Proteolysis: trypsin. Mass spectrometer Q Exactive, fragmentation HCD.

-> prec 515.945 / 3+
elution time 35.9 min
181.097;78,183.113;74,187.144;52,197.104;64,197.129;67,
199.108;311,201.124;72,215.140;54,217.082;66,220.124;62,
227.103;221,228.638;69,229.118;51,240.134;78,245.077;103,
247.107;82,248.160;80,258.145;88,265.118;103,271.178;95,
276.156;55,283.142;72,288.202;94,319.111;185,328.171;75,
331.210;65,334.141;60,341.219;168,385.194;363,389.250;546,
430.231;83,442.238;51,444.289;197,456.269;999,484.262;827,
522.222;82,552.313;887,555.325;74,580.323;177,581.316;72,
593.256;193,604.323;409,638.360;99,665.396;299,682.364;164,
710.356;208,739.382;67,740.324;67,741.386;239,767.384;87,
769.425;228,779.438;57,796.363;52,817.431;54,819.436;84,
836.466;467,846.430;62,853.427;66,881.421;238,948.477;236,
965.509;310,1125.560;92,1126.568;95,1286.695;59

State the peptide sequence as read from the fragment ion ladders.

For the precursor at m/z 515.945 in charge state 3+, the neutral mass is 1544.813 Da.

From a start of water plus a proton (19.018), the y ions read from the C-terminal end:
y2 288.202: +269.184 = a gap, perhaps L/I + R
y3 389.250: +101.048 = T
y4 552.313: +163.063 = Y
y5 665.396: +113.083 = L/I
y6 779.438: +114.042 = N
y7 836.466: +57.028 = G
y8 965.509: +129.043 = E
From the final y ion to the whole peptide (MH+): 580.31 = a stretch that the mass alone does not identify

The b series goes from the N-terminus, and its starting value is a proton (1.007):
b? 328.171: +327.164 = a stretch that the mass alone does not identify
b? 385.194: +57.023 = G
b? 484.262: +99.068 = V
b? 581.316: +97.054 = P
b? 710.356: +129.040 = E
b? 767.384: +57.028 = G
b? 881.421: +114.037 = N

Together the steps give [327.164 Da]GVPEGNLYT[269.184 Da], with each open stretch written as its mass. L = Leu or Ile.

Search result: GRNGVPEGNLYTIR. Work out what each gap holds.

Gap 327.164 -> GRN (327.166)
Gap 269.184 -> IR (269.185)
Whole peptide: calculated 1544.806 Da, measured 1544.813.

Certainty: 99%
Fragment matches: a5 456.269, y4 552.313, b5 484.262, y3 389.250, y7 836.466, b4 385.194, int(PE-CO) 199.108, y8 965.509, y5 665.396, b9 881.421, y8-NH3 948.477, int(PE) 227.103, b7 710.356, a7 682.364, int(YT) 265.118, y2-NH3 271.178, y2 288.202, b8 767.384, y7-NH3 819.436, int(YT-H2O) 247.107, b3 328.171, b6 581.316, a8 739.382, int(VP) 197.129, a9 853.427, b2-NH3 197.104, y6 779.438, int(TI) 215.140, int(TI-CO) 187.144